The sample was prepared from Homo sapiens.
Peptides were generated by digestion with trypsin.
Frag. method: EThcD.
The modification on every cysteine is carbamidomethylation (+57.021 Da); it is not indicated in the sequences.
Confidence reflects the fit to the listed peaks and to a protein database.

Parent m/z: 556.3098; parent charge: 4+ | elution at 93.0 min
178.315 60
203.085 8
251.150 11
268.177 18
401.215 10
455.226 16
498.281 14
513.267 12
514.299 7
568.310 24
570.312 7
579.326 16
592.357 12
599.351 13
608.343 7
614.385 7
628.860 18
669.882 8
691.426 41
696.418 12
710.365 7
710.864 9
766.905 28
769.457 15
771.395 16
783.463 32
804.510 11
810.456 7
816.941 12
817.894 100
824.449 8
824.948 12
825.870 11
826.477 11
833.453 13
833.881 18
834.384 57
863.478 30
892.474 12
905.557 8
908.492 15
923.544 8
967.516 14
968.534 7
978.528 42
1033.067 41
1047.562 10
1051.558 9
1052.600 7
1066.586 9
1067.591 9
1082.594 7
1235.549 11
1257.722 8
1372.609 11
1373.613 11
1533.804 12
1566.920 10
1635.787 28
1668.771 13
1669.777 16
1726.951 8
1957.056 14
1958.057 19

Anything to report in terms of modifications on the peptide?
None to report.

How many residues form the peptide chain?
19 amino acid residues.

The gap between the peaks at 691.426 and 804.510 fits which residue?
The gap amounts to 113.084; the matching residue is leucine or isoleucine (L/I) at residue mass 113.084.

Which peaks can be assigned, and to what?
251.150 = b2, 268.177 = c2, 401.215 = y3, 498.281 = z4, 514.299 = y4, 570.312 = b15^3, 579.326 = c10^2, 592.357 = c5, 628.860 = c11^2, 669.882 = b12^2, 691.426 = c6, 710.365 = z12^2, 710.864 = z12^2 isotope, 766.905 = z13^2, 771.395 = z6, 783.463 = c14^2, 804.510 = c7, 824.449 = y14^2, 824.948 = y14^2 isotope, 863.478 = c15^2, 905.557 = c8, 967.516 = z8, 978.528 = z17^2, 1033.067 = c18^2, 1066.586 = z9, 1067.591 = z9+1, 1082.594 = y9, 1533.804 = z13+1, 1957.056 = z17+1, 1958.057 = z17+1 isotope

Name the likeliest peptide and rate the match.
LHQPVVLTDHVVPLCLPER - high, 99%